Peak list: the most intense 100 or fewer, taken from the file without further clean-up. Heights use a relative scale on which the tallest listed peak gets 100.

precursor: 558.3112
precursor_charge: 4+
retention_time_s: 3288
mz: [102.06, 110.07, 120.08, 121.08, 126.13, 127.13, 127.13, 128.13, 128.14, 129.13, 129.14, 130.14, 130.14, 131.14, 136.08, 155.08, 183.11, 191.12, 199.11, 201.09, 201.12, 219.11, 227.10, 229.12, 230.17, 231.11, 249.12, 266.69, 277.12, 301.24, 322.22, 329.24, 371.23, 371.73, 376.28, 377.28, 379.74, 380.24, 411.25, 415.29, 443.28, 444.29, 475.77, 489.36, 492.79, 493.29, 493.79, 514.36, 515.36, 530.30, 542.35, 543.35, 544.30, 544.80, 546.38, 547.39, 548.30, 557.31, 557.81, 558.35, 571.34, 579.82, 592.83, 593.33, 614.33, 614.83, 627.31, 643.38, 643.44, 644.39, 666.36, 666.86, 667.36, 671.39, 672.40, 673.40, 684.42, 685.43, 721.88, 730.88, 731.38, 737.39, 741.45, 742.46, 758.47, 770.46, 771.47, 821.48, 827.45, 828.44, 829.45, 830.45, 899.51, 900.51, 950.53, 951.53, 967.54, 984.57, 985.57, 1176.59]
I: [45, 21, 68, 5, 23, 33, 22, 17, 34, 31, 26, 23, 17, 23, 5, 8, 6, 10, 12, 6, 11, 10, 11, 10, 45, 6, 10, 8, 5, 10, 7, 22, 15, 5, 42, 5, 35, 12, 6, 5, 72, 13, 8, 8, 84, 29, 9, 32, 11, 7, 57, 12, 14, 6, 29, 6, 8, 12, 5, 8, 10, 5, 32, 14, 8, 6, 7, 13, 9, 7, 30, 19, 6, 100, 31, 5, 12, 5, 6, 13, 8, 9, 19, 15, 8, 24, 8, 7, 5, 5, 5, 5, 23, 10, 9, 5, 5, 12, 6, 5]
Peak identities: 102.06 imm E, 120.08 imm F, 121.08 imm F isotope, 126.13 reporter, 127.13 reporter, 127.13 reporter, 128.13 reporter, 128.14 reporter, 129.13 reporter, 129.14 reporter, 130.14 reporter, 130.14 reporter, 131.14 reporter, 191.12 int(FA-CO), 199.11 int(EP-CO), 201.09 int(AE), 201.12 int(VE-CO), 219.11 int(FA), 227.10 int(EP), 229.12 int(VE), 230.17 intact tag, 249.12 int(EF-CO), 266.69 y2(2+), 277.12 int(EF), 301.24 a1, 329.24 b1, 371.23 y4-NH3(2+), 371.73 y4-NH3(2+) isotope, 376.28 y1, 377.28 y1 isotope, 379.74 y4(2+), 380.24 y4(2+) isotope, 415.29 a2, 443.28 b2, 444.29 b2 isotope, 492.79 y6(2+), 493.29 y6(2+) isotope, 493.79 y6(2+) 2nd isotope, 514.36 a3, 515.36 a3 isotope, 542.35 b3, 543.35 b3 isotope, 548.30 y7-H2O(2+), 592.83 y8(2+), 593.33 y8(2+) isotope, 666.36 y9(2+), 666.86 y9(2+) isotope, 667.36 y9(2+) 2nd isotope, 671.39 b4, 672.40 b4 isotope, 673.40 b4 2nd isotope, 721.88 y10-H2O(2+), 730.88 y10(2+), 731.38 y10(2+) isotope, 741.45 y4-NH3, 742.46 a5, 758.47 y4, 770.46 b5, 771.47 b5 isotope, 899.51 b6, 900.51 b6 isotope, 967.54 y6-NH3, 984.57 y6, 985.57 y6 isotope
Likeliest peptide: (+229.16)-VNVEVEFAEPEPERK(+229.16) (0.99)
Chemical formula: C94[13C]8H162N22[15N]2O31; Calculated monoisotopic mass: 2229.2047 Da; Error: +4.9 ppm; Backbone bonds with an ion: 11 of 14; Protein: Titin (Ttn, A2ASS6); Position in protein: 1651-1665

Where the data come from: In terms of species, the sample is from Mus musculus. Recorded for this sample: material: skeletal muscle. Proteins were proteolysed with trypsin. Acquisition instrument: Q Exactive HF.